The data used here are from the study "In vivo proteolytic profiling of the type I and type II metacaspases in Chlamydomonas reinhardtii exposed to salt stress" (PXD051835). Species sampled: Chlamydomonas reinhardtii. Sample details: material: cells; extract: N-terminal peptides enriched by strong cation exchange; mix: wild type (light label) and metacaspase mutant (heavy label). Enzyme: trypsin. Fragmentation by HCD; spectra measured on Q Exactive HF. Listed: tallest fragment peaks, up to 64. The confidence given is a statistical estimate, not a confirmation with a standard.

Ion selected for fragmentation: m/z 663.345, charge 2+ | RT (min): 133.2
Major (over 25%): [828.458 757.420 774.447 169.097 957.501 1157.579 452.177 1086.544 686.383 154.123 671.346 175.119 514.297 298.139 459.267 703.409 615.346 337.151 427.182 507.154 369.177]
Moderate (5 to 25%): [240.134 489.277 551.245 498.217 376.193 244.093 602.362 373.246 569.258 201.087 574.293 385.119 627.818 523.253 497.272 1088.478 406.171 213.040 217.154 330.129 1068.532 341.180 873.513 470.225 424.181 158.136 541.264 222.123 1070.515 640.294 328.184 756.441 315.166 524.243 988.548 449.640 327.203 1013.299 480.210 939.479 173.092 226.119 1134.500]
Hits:
- APAEEAAATPLER (99%)
PTMs: none; Formula: C56H92N16O21; Calculated mass: 1324.6623 Da; Protein: GrpE protein homolog (CGE1, Q945T1); Protein's organism: Chlamydomonas reinhardtii; Observed mass: 1324.675 Da
Assigned peaks: 175.119: y1; 514.297: y4; 615.346: y5; 686.383: y6; 757.420: y7; 828.458: y8; 957.501: y9; 1086.544: y10; 1157.579: y11; 627.818: y12 2+; 169.097: b2; 240.134: b3; 369.177: b4; 498.217: b5; 569.258: b6; 640.294: b7; 497.272: y4-NH3; 1068.532: y10-H2O; 222.123: b3-H2O; 480.210: b5-H2O; 551.245: b6-H2O; 341.180: a4; 470.225: a5; 541.264: a6; 173.092: AT internal; 201.087: AE internal; 298.139: PAE internal; 315.166: AAAT internal; 330.129: AEE internal; 427.182: PAEE internal